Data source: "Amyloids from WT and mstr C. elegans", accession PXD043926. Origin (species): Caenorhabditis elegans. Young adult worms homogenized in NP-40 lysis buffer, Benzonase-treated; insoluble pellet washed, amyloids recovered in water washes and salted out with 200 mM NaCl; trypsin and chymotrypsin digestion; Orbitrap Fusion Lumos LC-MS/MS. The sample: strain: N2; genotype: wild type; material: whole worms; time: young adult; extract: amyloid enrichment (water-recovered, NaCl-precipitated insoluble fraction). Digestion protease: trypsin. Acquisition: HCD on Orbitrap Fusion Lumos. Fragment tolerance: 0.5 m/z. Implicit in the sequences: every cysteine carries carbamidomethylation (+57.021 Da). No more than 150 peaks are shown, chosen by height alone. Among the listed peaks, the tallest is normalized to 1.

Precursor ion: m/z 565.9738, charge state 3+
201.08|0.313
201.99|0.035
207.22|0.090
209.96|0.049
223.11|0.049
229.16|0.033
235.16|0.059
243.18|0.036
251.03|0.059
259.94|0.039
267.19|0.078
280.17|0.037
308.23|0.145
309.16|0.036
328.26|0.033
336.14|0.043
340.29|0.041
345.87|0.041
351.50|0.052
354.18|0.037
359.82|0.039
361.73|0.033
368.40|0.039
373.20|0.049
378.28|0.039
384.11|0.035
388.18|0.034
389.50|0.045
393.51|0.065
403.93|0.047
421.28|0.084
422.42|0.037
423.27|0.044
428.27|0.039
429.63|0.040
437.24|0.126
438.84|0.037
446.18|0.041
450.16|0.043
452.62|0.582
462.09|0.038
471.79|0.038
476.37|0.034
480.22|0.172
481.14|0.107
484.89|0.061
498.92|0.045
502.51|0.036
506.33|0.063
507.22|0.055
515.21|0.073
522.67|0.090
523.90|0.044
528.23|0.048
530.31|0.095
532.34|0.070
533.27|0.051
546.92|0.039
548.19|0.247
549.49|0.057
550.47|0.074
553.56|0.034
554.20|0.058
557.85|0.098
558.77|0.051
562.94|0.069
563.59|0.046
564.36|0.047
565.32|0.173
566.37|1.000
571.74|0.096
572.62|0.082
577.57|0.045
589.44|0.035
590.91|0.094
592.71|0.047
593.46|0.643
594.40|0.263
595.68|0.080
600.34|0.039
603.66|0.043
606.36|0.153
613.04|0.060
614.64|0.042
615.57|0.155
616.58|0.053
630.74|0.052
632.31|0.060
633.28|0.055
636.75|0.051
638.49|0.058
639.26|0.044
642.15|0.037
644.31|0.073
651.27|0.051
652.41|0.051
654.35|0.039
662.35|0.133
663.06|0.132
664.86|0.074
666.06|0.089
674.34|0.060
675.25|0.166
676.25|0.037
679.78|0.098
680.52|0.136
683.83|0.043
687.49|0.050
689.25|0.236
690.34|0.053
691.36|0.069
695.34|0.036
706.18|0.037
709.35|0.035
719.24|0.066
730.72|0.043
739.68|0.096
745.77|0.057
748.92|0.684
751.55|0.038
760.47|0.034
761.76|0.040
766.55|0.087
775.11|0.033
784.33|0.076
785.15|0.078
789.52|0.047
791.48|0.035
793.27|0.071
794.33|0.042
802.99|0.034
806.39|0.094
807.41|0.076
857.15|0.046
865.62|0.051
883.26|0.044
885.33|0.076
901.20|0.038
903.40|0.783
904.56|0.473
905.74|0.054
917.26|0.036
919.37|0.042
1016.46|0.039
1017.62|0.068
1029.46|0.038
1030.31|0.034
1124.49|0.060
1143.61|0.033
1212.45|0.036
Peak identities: 267.19 (y2), 354.18 (y3), 709.35 (y6), 806.39 (y7), 903.40 (y8), 452.62 (y8^2), 1016.46 (y9), 201.08 (b2), 373.20 (b4), 793.27 (b8), 615.57 (b12^2), 691.36 (y6-18), 515.21 (a6), 662.35 (y12^2 or b7-18), 794.33 (b8 M+1), 904.56 (y8 M+1)
Sequence: SIGDIGHLPPNKISFT (confident)
Modifications: none
Elemental formula: C77H122N20O23
Calculated monoisotopic mass: 1694.8992 Da
Mass error: +0.2 ppm
Intensity explained: 22%
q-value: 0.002
Protein: Serine/threonine-protein phosphatase Pgam5, mitochondrial (pgam-5, Q09422)
Protein positions: 269-284
Stretches of unproven order: S1-I2, G3-D4, I5-H7, N11-K12, F15-T16